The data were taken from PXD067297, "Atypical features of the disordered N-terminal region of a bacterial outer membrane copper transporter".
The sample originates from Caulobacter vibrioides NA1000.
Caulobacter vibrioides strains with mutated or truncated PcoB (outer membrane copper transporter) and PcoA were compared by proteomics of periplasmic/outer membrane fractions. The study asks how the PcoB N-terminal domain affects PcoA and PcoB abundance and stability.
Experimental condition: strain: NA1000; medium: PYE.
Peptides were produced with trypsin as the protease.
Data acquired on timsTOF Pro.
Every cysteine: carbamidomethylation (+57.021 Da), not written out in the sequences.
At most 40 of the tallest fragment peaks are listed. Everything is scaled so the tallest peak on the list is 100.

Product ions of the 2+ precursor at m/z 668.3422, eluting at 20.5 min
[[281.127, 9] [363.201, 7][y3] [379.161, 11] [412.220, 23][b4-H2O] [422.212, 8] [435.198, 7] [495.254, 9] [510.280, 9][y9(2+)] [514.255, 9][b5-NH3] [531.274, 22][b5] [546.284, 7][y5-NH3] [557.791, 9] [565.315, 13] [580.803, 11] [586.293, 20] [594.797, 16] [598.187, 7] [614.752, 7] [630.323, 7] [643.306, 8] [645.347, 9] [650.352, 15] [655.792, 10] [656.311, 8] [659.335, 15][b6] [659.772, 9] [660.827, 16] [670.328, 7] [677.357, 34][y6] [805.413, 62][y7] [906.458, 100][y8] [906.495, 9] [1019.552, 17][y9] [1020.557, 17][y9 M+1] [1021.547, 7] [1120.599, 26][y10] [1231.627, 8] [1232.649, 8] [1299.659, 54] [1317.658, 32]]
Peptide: NTTITQNSLTSR
Posterior probability: 0.99
Chemical formula: C53H94N18O22; Theoretical neutral mass: 1334.6790 Da; Explained intensity: 51%; Bond coverage: 6 of 11; Species: Caulobacter vibrioides; Neutral mass: 1334.670 Da; Termini: one end was not made by the enzyme; Stretches of unproven order: N1-T2, N7-L9, T10-R12